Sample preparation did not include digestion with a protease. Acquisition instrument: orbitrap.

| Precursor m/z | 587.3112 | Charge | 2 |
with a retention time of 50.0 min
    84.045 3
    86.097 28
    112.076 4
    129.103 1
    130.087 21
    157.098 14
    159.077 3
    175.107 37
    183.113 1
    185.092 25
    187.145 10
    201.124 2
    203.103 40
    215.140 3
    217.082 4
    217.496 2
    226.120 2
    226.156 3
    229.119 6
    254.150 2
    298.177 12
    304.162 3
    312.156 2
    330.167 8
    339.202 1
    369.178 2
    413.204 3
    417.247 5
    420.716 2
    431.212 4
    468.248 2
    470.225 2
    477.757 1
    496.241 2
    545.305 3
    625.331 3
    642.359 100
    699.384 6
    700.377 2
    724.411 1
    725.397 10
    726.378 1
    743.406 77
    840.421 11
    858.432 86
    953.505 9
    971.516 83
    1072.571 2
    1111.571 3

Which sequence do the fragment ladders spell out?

The precursor ion (m/z 587.3112, charge 2+) has a neutral mass of 1172.608 Da.

y fragments, read from the C-terminus, starting with one water and one proton (19.018):
y2 304.162: +285.144 = tentatively E + R, or V + W, order unknown
y3 417.247: +113.085 = L/I
y4 545.305: +128.058 = Q
y5 642.359: +97.054 = P
y6 743.406: +101.047 = T
y7 858.432: +115.026 = D
y8 971.516: +113.084 = L/I
y9 1072.571: +101.055 = T
Difference between MH+ and the last y ion: 101.04 = T

The b series goes from the N-terminus, and its starting value is a proton (1.007):
b2 203.103: +202.096 = tentatively A + M, or C + V, or T + T, order unknown
b4 431.212: +228.109 = tentatively D + L/I, or E + V, or M + P, order unknown

Result: TTLDTPQL<285.144>, incomplete where a mass is shown. Each L may be isoleucine.

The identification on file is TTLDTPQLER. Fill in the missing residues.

285.144: ER, 285.144 by calculation
Calculated mass 1172.604 Da; observed 1172.608 Da.

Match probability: 99%
Marked peaks: 84.045 [imm. E-H2O], 86.097 [imm. L/I], 175.107 [a2], 185.092 [b2-H2O], 187.145 [internal-TL-CO], 201.124 [internal-LD-CO], 203.103 [b2], 215.140 [internal-TL], 217.082 [internal-DT], 226.120 [internal-PQ], 229.119 [internal-LD], 298.177 [b3-H2O], 304.162 [y2], 312.156 [internal-TLD-H2O], 330.167 [internal-TLD], 339.202 [internal-PQL], 413.204 [b4-H2O], 417.247 [y3], 420.716 [y7-H2O^2+], 431.212 [b4], 468.248 [internal-PQLE], 545.305 [y4], 625.331 [y5-NH3], 642.359 [y5], 725.397 [y6-H2O], 726.378 [y6-NH3], 743.406 [y6], 840.421 [y7-H2O], 858.432 [y7], 953.505 [y8-H2O], 971.516 [y8], 1072.571 [y9]